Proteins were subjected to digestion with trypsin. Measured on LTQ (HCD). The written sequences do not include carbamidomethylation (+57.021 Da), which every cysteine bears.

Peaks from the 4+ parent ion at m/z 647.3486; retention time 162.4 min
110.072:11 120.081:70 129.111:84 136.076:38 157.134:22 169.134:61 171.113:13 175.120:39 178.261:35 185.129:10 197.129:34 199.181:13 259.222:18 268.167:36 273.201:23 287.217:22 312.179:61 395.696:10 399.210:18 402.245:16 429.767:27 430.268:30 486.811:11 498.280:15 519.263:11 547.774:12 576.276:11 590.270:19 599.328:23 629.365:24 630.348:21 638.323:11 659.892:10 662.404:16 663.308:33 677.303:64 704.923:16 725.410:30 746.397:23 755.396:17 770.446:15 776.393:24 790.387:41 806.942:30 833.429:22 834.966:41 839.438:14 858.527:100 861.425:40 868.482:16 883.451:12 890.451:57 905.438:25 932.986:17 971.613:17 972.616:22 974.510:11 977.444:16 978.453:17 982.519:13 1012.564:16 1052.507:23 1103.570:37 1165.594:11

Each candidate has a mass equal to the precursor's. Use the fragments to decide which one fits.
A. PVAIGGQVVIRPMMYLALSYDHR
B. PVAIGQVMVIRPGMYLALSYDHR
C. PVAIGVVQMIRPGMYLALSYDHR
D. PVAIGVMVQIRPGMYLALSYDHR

Answer: A, PVAIGGQVVIRPMMYLALSYDHR. b and y ions with a match: 17 for A, 15 for B, 15 for C and 15 for D.

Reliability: near certain, 99%
Explained peaks:
110.072 → imm. H
136.076 → imm. Y
169.134 → a2
175.120 → y1
197.129 → b2
268.167 → b3
312.179 → y2
395.696 → y6^2
590.270 → y4
659.892 → b13^2
677.303 → y5
725.410 → b14^2
790.387 → y6
806.942 → b15^2
861.425 → y7
883.451 → y14^2
932.986 → y15^2
974.510 → y8
982.519 → y16^2
1103.570 → y19^2